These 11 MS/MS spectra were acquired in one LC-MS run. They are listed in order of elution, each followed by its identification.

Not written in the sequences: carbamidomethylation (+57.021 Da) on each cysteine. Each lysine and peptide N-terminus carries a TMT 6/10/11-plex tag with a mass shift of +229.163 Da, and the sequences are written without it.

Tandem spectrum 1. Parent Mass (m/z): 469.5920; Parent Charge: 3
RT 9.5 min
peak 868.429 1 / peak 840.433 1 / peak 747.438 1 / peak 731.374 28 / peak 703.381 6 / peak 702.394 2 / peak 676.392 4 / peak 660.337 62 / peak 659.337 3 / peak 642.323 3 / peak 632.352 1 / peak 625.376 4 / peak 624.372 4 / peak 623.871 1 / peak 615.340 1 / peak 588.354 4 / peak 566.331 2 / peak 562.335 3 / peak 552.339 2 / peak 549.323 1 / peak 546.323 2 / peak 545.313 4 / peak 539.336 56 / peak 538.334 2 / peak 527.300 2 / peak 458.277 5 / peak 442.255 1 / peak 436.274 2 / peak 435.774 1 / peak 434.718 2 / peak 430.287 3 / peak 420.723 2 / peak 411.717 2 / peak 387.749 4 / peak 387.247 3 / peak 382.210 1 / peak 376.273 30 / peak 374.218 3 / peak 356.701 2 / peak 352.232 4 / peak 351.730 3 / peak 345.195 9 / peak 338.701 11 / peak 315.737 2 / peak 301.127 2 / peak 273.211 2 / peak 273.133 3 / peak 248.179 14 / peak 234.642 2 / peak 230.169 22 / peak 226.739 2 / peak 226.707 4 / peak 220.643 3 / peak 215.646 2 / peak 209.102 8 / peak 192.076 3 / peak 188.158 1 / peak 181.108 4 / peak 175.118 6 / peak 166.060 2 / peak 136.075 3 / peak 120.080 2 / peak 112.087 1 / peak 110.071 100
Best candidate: DISDAHYK
Match confidence: 0.99
Formula: C57[13C]8H101N13[15N]2O19
Residues the ladder does not order: none
Ion assignments: 376.273: y1; 539.336: y2; 676.392: y3; 338.701: y3^2; 747.438: y4; 374.218: y4^2; 345.195: b1; 458.277: b2; 545.313: b3; 660.337: b4; 731.374: b5; 868.429: b6; 434.718: b6^2; 527.300: b3-18; 642.323: b4-18; 430.287: a2; 703.381: a5; 840.433: a6; 181.108: internal-AH-28; 209.102: internal-AH; 273.133: internal-HY-28; 301.127: internal-HY; 110.071: imm(H); 136.075: imm(Y); 230.169: whole tag; 546.323: b3 isotope

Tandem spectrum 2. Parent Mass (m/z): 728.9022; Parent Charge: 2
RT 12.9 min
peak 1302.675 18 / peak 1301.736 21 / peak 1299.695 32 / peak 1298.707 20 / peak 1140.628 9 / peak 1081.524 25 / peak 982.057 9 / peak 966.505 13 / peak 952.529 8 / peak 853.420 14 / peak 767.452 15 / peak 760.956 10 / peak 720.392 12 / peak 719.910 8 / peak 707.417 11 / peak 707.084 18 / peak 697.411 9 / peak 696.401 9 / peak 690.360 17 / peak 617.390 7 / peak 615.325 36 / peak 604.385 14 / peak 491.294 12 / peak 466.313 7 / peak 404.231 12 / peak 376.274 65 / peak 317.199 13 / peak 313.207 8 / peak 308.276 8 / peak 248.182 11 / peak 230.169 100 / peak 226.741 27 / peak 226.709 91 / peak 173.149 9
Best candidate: SSTGQYLDK
Match confidence: 0.99
Formula: C58[13C]8H107N13[15N]2O21
Residues the ladder does not order: G4-Q5
Ion assignments: 376.274: y1; 491.294: y2; 604.385: y3; 767.452: y4; 952.529: y6; 1140.628: y8; 317.199: b1; 404.231: b2; 690.360: b5; 853.420: b6; 966.505: b7; 1081.524: b8; 719.910: prec-18^2; 720.392: prec-17^2; 230.169: whole tag

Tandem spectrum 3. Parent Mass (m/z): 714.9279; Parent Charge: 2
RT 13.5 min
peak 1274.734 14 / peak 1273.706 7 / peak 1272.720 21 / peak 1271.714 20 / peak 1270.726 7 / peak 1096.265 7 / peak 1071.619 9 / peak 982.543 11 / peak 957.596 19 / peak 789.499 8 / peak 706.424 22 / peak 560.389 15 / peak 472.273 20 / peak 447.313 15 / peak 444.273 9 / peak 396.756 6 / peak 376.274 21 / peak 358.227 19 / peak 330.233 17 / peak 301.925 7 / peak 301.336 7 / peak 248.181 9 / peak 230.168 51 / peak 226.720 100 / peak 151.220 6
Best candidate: QNPATQLAK
Match confidence: 0.99
Formula: C57[13C]8H111N15[15N]2O18
Residues the ladder does not order: P3-A4, T5-Q6
Ion assignments: 376.274: y1; 447.313: y2; 560.389: y3; 789.499: y5; 957.596: y7; 1071.619: y8; 358.227: b1; 472.273: b2; 982.543: b7; 330.233: a1; 444.273: a2; 706.424: prec-17^2; 230.168: whole tag

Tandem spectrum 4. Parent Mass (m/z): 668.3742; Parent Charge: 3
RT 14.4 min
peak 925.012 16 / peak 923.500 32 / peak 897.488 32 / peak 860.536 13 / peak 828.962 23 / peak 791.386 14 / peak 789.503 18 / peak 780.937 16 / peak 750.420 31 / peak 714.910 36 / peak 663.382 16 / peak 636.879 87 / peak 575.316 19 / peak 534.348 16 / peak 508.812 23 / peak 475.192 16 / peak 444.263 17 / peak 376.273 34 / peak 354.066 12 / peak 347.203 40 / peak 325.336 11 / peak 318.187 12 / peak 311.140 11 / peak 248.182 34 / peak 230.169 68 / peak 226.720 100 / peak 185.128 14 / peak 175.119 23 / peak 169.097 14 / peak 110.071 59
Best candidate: VDSQKPVTDIDATR
Match confidence: 0.90
Formula: C80[13C]8H149N21[15N]2O29
Residues the ladder does not order: V1-D2, S3-K5, P6-V7, T8-D9, I10-D11, A12-T13
Ion assignments: 175.119: y1; 347.203: y3; 575.316: y5; 791.386: y7; 444.263: b2; 508.812: b5^2; 714.910: b9^2; 828.962: b11^2; 230.169: whole tag

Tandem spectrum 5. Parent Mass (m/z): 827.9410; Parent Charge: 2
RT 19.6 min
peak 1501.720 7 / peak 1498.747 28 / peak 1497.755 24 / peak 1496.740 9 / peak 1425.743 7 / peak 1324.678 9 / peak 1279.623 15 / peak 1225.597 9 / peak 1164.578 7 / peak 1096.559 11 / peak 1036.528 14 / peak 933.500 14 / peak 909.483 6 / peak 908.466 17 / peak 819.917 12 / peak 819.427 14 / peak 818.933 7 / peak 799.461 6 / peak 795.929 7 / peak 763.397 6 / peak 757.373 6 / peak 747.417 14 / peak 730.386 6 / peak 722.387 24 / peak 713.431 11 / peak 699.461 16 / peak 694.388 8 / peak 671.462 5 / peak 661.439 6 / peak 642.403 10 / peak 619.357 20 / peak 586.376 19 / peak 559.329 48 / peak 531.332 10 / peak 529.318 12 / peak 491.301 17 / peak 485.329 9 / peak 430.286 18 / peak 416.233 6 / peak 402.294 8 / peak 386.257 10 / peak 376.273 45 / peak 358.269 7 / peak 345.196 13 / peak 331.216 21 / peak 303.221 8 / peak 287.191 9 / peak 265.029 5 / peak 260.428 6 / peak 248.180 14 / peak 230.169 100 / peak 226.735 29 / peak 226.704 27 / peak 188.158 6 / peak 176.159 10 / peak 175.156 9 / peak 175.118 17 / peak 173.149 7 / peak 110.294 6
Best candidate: TVEYWQQDK
Match confidence: 0.99
Formula: C70[13C]8H117N15[15N]2O22
Residues the ladder does not order: none
Ion assignments: 376.273: y1; 491.301: y2; 619.357: y3; 747.417: y4; 933.500: y5; 1096.559: y6; 1225.597: y7; 1324.678: y8; 331.216: b1; 430.286: b2; 559.329: b3; 722.387: b4; 908.466: b5; 1036.528: b6; 1164.578: b7; 1279.623: b8; 358.269: y1-18; 730.386: y4-17; 303.221: a1; 402.294: a2; 531.332: a3; 694.388: a4; 818.933: prec-18^2; 819.427: prec-17^2; 230.169: whole tag; 819.917: prec-17^2 isotope; 909.483: b5 isotope

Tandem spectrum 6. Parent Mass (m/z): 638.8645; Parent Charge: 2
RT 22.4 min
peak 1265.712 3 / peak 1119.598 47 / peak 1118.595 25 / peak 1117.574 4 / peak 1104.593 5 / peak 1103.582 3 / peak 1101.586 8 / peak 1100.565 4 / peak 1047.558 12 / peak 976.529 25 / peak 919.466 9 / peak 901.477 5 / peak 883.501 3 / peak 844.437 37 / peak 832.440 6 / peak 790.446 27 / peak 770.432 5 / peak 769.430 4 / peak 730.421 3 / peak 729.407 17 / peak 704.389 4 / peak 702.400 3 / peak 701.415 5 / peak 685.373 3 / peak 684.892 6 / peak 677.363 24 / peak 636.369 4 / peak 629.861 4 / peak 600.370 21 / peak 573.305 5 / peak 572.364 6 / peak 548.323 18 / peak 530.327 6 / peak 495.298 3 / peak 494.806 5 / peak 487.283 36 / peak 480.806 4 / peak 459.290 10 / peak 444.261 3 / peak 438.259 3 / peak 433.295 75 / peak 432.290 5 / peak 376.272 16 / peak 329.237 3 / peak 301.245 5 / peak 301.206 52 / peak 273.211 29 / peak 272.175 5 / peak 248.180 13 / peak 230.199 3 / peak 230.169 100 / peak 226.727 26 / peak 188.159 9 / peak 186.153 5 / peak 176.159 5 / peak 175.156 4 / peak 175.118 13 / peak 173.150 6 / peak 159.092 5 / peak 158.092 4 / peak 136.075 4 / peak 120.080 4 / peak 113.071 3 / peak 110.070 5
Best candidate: AWLEDGK
Match confidence: 0.99
Formula: C53[13C]8H95N11[15N]2O16
Taxon: Arabidopsis thaliana
Residues the ladder does not order: none
Ion assignments: 376.272: y1; 433.295: y2; 548.323: y3; 677.363: y4; 790.446: y5; 976.529: y6; 301.206: b1; 487.283: b2; 600.370: b3; 729.407: b4; 844.437: b5; 273.211: a1; 459.290: a2; 572.364: a3; 701.415: a4; 629.861: prec-18^2; 159.092: imm(W); 230.169: whole tag; 730.421: b4 isotope

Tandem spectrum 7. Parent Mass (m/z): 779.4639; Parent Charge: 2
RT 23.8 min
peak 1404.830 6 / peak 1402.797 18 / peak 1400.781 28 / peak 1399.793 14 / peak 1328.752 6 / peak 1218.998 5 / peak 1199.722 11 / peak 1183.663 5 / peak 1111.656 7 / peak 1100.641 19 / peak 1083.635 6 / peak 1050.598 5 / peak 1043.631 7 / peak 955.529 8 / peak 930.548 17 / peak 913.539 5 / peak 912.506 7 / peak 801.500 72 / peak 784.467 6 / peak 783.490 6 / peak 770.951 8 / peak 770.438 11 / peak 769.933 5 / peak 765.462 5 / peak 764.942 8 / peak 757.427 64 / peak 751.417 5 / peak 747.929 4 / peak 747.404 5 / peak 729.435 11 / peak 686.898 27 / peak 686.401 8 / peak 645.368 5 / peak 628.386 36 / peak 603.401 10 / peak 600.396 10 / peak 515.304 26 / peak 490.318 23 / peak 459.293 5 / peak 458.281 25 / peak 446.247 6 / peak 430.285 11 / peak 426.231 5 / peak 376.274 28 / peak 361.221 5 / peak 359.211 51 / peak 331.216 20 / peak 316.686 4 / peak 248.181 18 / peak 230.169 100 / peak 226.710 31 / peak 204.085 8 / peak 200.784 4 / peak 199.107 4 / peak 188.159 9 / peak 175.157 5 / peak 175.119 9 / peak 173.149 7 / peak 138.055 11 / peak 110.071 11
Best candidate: EVGLEPTINK
Match confidence: 0.99
Formula: C64[13C]8H122N14[15N]2O21
Residues the ladder does not order: P6-T7
Ion assignments: 376.274: y1; 490.318: y2; 603.401: y3; 801.500: y5; 930.548: y6; 1043.631: y7; 1100.641: y8; 1199.722: y9; 359.211: b1; 458.281: b2; 515.304: b3; 628.386: b4; 757.427: b5; 955.529: b7; 783.490: y5-18; 784.467: y5-17; 1083.635: y8-17; 1050.598: b8-18; 331.216: a1; 430.285: a2; 600.396: a4; 729.435: a5; 770.951: prec-17^2; 199.107: internal-PT; 426.231: internal-PTIN; 230.169: whole tag

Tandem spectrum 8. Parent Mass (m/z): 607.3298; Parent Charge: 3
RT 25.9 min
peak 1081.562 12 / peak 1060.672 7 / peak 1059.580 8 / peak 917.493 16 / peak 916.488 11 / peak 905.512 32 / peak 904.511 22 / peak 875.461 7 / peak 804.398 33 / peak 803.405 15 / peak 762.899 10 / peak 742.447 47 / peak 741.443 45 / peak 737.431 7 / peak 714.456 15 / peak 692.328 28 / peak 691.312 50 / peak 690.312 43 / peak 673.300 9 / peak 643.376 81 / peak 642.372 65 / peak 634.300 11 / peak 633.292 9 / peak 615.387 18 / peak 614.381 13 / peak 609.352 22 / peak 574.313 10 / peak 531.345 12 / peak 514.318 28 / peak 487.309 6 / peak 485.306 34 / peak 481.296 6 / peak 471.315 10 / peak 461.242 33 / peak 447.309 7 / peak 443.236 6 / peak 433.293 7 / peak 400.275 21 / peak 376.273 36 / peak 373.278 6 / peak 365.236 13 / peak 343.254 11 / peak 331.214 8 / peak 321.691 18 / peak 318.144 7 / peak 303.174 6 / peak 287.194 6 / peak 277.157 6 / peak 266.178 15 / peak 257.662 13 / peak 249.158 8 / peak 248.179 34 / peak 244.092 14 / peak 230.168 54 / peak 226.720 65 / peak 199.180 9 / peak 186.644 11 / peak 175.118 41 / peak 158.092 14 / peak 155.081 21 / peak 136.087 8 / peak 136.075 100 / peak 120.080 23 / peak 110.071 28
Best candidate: GINQVYIIGGDGTQR
Match confidence: 0.99
Formula: C76[13C]4H131N22[15N]O25
Residues the ladder does not order: G10-D11, G12-T13
Ion assignments: 175.118: y1; 303.174: y2; 461.242: y4; 633.292: y6; 690.312: y7; 803.405: y8; 916.488: y9; 287.194: b1; 400.275: b2; 514.318: b3; 642.372: b4; 741.443: b5; 904.511: b6; 158.092: y1-17; 443.236: y4-18; 673.300: y7-17; 614.381: a4; 136.075: imm(Y); 230.168: whole tag

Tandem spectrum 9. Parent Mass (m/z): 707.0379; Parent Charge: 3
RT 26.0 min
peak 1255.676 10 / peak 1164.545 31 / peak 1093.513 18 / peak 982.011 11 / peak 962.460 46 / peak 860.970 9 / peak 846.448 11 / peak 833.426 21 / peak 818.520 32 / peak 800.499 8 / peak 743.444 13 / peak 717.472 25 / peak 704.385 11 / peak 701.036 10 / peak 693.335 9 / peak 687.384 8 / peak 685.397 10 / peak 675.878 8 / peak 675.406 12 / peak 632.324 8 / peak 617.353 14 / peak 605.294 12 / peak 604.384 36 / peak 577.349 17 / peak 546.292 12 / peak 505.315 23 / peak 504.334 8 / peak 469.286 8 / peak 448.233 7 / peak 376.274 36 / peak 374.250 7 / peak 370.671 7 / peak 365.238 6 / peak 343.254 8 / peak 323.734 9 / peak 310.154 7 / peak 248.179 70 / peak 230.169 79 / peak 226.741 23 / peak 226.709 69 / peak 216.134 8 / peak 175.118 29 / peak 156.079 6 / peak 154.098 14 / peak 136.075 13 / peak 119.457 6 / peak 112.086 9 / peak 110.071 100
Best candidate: SNSSVEEMAHTIVEK
Match confidence: 0.99
Formula: C84[13C]8H153N21[15N]2O31S
Residues the ladder does not order: S1-S4
Ion assignments: 376.274: y1; 505.315: y2; 604.384: y3; 717.472: y4; 818.520: y5; 605.294: b4; 704.385: b5; 833.426: b6; 962.460: b7; 1093.513: b8; 1164.545: b9; 800.499: y5-18; 469.286: y6-18^2; 693.335: b11-17^2; 701.036: prec-18^3; 310.154: internal-AHT; 110.071: imm(H); 230.169: whole tag

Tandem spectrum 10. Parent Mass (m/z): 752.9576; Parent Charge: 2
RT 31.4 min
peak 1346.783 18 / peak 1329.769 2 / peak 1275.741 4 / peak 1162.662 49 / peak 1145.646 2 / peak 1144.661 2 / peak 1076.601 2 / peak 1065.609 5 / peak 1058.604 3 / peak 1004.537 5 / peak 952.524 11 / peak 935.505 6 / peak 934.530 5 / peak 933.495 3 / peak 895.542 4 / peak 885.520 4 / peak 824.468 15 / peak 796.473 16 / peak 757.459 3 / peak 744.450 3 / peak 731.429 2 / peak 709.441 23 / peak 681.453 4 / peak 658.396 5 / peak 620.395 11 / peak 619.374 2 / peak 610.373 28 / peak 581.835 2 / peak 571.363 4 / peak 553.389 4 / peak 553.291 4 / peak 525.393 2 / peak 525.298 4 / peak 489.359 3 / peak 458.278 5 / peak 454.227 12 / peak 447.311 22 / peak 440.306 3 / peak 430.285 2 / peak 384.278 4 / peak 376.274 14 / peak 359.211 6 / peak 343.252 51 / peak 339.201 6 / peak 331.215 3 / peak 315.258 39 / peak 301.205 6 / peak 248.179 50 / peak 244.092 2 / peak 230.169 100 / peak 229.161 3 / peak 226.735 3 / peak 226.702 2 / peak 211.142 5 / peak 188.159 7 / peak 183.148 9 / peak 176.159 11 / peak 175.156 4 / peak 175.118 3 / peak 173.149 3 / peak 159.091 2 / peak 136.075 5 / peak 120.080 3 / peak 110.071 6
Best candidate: EVLSVQPFK
Match confidence: 0.90
Formula: C65[13C]8H119N13[15N]2O18
Residues the ladder does not order: P7-F8
Ion assignments: 376.274: y1; 620.395: y3; 359.211: b1; 458.278: b2; 571.363: b3; 658.396: b4; 757.459: b5; 885.520: b6; 731.429: y4-17; 331.215: a1; 430.285: a2; 744.450: prec-17^2; 120.080: imm(F); 230.169: whole tag

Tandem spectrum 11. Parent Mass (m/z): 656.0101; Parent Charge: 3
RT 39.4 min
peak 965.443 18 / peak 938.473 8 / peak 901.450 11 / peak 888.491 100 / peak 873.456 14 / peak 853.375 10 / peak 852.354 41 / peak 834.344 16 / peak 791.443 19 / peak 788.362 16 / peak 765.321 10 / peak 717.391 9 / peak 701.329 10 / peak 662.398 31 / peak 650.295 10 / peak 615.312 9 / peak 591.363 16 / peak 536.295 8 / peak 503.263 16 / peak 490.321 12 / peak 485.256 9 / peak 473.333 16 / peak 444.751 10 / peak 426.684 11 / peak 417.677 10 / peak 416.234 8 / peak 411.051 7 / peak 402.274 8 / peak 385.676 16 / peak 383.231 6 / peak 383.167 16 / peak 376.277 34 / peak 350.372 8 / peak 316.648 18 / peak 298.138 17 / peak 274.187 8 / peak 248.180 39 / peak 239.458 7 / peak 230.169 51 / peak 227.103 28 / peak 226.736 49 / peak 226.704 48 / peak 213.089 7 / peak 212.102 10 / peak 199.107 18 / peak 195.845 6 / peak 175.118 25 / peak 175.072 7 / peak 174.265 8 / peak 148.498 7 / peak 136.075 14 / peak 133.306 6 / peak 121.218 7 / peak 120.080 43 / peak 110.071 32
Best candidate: GESM(ox)DSLLPEAFAVVR
Match confidence: 0.99
Formula: C83[13C]4H141N20[15N]O28S
Residues the ladder does not order: G1-E2, F12-V14
Ion assignments: 175.118: y1; 274.187: y2; 591.363: y5; 662.398: y6; 791.443: y7; 888.491: y8; 444.751: y8^2; 416.234: b2; 503.263: b3; 650.295: b4; 765.321: b5; 852.354: b6; 965.443: b7; 485.256: b3-18; 701.329: b5-64; 788.362: b6-64; 834.344: b6-18; 901.450: b7-64; 298.138: internal-PEA; 615.312: internal-PEAFAV; 120.080: imm(F); 230.169: whole tag

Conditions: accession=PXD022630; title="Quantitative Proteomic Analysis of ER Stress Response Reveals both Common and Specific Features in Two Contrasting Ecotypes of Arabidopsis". The sample was taken from Arabidopsis thaliana. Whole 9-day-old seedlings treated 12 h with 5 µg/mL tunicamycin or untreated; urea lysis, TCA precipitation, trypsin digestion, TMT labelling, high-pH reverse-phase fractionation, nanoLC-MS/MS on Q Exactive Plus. Sample details: material: whole seedlings. The proteins were cleaved with trypsin. The spectra were recorded with HCD fragmentation.